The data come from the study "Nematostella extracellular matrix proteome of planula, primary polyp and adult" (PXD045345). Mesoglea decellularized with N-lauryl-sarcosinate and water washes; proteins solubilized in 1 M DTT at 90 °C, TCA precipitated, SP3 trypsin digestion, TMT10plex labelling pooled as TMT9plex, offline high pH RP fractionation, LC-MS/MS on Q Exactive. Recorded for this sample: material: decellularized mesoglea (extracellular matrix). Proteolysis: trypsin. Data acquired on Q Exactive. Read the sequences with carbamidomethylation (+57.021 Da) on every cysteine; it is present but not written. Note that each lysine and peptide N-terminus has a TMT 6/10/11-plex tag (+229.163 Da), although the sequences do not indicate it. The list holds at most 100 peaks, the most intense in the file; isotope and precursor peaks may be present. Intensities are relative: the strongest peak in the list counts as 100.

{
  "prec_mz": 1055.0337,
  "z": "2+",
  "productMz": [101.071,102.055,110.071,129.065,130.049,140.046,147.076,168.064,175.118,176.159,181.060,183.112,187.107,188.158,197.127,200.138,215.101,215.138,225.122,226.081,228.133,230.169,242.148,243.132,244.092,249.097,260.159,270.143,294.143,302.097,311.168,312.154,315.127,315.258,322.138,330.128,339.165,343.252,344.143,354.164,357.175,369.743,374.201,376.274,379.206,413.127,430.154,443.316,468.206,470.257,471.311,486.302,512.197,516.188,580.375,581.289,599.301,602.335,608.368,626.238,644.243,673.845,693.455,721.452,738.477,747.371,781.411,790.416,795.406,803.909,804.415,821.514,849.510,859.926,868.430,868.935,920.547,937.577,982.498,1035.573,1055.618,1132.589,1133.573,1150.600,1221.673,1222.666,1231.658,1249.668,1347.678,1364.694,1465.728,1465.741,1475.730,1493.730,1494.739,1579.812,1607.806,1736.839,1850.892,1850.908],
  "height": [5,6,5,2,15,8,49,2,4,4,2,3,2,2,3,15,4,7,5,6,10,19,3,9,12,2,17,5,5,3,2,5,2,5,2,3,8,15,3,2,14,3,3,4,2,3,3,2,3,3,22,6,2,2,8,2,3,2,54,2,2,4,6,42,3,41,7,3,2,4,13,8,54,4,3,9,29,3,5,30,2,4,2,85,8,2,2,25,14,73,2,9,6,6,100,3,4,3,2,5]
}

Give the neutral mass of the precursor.
A neutral mass of 2108.053 Da follows from (m/z − 1.00728) × 2.

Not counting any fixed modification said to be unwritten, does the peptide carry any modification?
No modification to report.

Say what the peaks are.
147.076	y1 +Q
260.159	y2 +L
374.201	y3 +N
343.252	b1 +I
471.311	b2 +Q
608.368	b3 +H
721.452	b4 +L
849.510	b5 +Q
920.547	b6 +A
1035.573	b7 +D
1150.600	b8 +D
1249.668	b9 +V
1364.694	b10 +D
1493.730	b11 +E
747.371	b11 2+
803.909	b12 2+ +L
868.430	b13 2+ +E
129.065	y1-H2O
242.148	y2-H2O
243.132	y2-NH3
357.175	y3-NH3
599.301	y5-NH3
1132.589	b8-H2O
1133.573	b8-NH3
1231.658	b9-H2O
1347.678	b10-NH3
673.845	b10-H2O 2+
1475.730	b11-H2O
795.406	b12-NH3 2+
859.926	b13-NH3 2+
315.258	a1
443.316	a2
580.375	a3
693.455	a4
821.514	a5
1221.673	a9
1465.741	a11
187.107	DV-CO internal
200.138	NL-CO internal
215.101	DV internal
226.081	EN-H2O internal
228.133	NL internal
244.092	EN internal
302.097	ADD internal
315.127	QAD internal
330.128	DDV internal
344.143	VDE internal
379.206	QHL internal
430.154	QADD internal
470.257	LENL internal
101.071	Imm-Q
102.055	Imm-E
110.071	Imm-H
230.169	cleaved tag
1222.666	a9 isotope

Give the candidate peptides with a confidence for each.
IQHLQADDVDELENLQ [99%]

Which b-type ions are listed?
b1, b2, b3, b4, b5, b6, b7, b8, b9, b10, b11, b12 and b13.